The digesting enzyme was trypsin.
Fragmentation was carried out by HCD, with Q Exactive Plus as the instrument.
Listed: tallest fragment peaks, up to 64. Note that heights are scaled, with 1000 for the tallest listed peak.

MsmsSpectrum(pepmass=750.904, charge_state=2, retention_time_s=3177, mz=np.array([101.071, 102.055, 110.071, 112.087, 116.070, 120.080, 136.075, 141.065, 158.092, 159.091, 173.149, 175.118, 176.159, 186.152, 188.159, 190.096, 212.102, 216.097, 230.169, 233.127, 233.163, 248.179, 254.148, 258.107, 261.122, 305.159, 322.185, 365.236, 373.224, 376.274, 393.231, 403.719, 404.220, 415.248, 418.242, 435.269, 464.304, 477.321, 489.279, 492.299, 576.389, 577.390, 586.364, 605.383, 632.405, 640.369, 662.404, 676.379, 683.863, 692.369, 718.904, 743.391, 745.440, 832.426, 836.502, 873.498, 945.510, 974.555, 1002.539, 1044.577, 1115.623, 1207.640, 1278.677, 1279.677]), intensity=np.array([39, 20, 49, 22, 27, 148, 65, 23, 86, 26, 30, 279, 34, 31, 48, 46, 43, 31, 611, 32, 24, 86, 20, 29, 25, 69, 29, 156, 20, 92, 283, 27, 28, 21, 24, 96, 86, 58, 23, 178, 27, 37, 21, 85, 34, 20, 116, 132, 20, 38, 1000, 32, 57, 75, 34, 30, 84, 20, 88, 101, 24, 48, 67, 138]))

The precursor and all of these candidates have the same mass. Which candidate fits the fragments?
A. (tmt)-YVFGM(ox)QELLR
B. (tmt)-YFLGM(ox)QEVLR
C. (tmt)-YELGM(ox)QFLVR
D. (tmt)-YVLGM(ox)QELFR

It's D: (tmt)-YVLGM(ox)QELFR. Matched b and y ions: 3 for A, 2 for B, 4 for C and 8 for D.

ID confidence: 0.99
Interpreted peaks: 175.118 (y1 +R) | 322.185 (y2 +F) | 435.269 (y3 +L) | 692.369 (y5 +QE) | 393.231 (b1 +(tmt)-Y) | 492.299 (b2 +V) | 605.383 (b3 +L) | 662.404 (b4 +G) | 158.092 (y1-NH3) | 305.159 (y2-NH3) | 418.242 (y3-NH3) | 832.426 (y7-CH4SO) | 945.510 (y8-CH4SO) | 1044.577 (y9-CH4SO) | 745.440 (b5-CH4SO) | 873.498 (b6-CH4SO) | 1002.539 (b7-CH4SO) | 1115.623 (b8-CH4SO) | 365.236 (a1) | 464.304 (a2) | 577.390 (a3) | 718.904 (precursor-CH4SO²⁺) | 101.071 (imm(Q)) | 102.055 (imm(E)) | 112.087 (imm(R-NH3)) | 120.080 (imm(F)) | 136.075 (imm(Y)) | 230.169 (tag ion)